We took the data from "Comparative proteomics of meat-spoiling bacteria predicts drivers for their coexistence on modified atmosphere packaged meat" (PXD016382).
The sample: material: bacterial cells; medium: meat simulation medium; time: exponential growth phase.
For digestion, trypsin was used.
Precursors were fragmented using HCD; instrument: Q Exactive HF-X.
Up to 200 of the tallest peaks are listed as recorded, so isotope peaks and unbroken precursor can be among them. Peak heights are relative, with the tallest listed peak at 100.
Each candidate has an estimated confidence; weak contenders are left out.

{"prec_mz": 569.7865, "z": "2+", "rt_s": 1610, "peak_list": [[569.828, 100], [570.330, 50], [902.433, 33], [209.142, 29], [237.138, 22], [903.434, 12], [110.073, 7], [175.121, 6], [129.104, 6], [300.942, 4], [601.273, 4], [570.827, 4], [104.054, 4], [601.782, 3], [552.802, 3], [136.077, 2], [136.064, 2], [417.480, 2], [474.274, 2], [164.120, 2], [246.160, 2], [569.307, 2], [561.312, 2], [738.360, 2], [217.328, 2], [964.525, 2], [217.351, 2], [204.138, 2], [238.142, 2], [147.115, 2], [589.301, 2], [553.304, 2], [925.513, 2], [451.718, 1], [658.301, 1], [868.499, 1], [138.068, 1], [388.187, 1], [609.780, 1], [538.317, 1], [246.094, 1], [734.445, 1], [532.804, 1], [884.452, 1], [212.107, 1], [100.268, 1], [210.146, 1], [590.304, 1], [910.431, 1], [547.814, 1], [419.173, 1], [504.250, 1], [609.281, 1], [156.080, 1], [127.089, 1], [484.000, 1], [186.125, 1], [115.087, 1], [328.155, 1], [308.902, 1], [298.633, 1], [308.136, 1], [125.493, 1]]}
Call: HVPTDDVEAR [highly likely]
Chemical formula: C47H75N15O18 | Monoisotopic mass: 1137.5415 Da | Observed mass: 1137.558 Da
Peaks accounted for:
m/z 175.12: y1
m/z 246.16: y2
m/z 474.27: y4
m/z 589.30: y5
m/z 902.43: y8
m/z 451.72: y8^2+
m/z 237.14: b2
m/z 209.14: a2
m/z 110.07: Imm-H
m/z 210.15: a2 iso1
m/z 238.14: b2 iso1
m/z 590.30: y5 iso1
m/z 903.43: y8 iso1